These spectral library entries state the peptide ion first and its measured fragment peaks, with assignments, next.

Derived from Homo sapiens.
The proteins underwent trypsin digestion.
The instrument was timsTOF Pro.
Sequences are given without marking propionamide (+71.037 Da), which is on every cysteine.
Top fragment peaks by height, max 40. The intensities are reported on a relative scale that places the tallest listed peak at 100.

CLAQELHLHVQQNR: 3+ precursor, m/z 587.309
260.143 10 a2
359.179 23 b3
391.210 10 y6²⁺
417.219 11 y3
516.278 34 y8²⁺
545.280 20 y4
547.292 9
551.300 14
572.820 21 y9²⁺
581.626 12 parent-NH3³⁺
601.328 13
603.322 9
637.339 24 y10²⁺
644.280 16
644.347 28 y5
645.360 15
658.839 18
676.278 11
692.358 9 y11-H2O²⁺
692.378 12
693.363 12
701.370 28 y11²⁺
728.370 10 y12-NH3²⁺
729.365 17 b6
732.825 14
736.889 100 y12²⁺
773.878 15
781.403 35 y6
782.868 10
783.365 11
793.944 13
802.403 12
820.435 39
820.937 45
823.391 18
823.893 20
894.489 31 y7
988.508 10
1031.553 16 y8
1032.525 8
Chance of being right: 99%

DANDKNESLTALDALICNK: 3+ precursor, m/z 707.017
280.166 18
414.271 18
435.205 49 y3
515.320 22
524.763 100
535.744 40 b10-H2O²⁺
544.744 21 b10²⁺
548.289 58 y4
595.330 20
595.665 54
598.296 41
605.989 39
606.657 58
638.337 16
652.363 36
661.371 40 y5
694.321 18 b13²⁺
732.408 31 y6
752.914 58
753.415 64
777.418 22
781.410 45
793.423 23
809.454 23
810.456 26
843.969 39
847.435 91 y7
860.955 23
874.355 20 b8
892.494 25
908.481 30
918.468 45
951.457 34
960.514 30 y8
987.435 21 b9
1004.557 31
1031.559 18 y9
1048.514 84
1065.536 37
1179.625 29
Chance of being right: 99%

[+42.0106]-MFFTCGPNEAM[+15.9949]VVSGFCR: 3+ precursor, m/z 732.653
266.126 7
295.142 11 int(FF)
321.127 21 b2
341.152 7
349.169 7 y2
452.198 7
452.253 6
468.192 21 b3
470.201 6
482.224 13
493.233 7 y8²⁺
542.249 7
551.236 10 b4-H2O
553.254 26 y4
569.238 18 b4
616.246 11
638.216 7
640.289 100 y5
647.312 6
698.827 13 y12²⁺
699.325 21 y12²⁺ M+1
701.315 9
703.360 9
727.833 24
739.359 64 y6
741.348 7
755.323 10
756.313 7
782.852 7
838.423 45 y7
838.579 19
865.377 6
868.394 7
889.362 8
916.466 6
985.467 7 y8
986.461 10
1024.488 7
1057.506 9
1185.468 7
Chance of being right: 99%

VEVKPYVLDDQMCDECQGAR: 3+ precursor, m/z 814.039
303.179 14 y3
328.191 7 b3
431.237 10 y4
470.190 30
512.207 29 y8²⁺
522.293 10 b9²⁺
555.273 12
579.811 17 b10²⁺
588.315 8
588.819 16
605.286 32 y5
629.841 15
632.753 9 y10-H2O²⁺
641.750 9 y10²⁺
642.256 20
643.838 33 b11²⁺
709.356 9 b12²⁺
716.402 13 b6
734.322 33 y6
752.396 18
796.884 9
808.359 12 parent-NH3³⁺
808.713 11
816.079 8
849.358 63 y7
851.357 13
892.309 7
927.438 14
927.938 24
928.549 26 b8
930.493 12
1013.490 12
1023.396 100 y8
1043.579 23 b9
1106.495 9 y18²⁺
1128.571 8
1154.430 9 y9
1158.590 8 b10
1286.666 16 b11
1417.728 8 b12
Chance of being right: 99%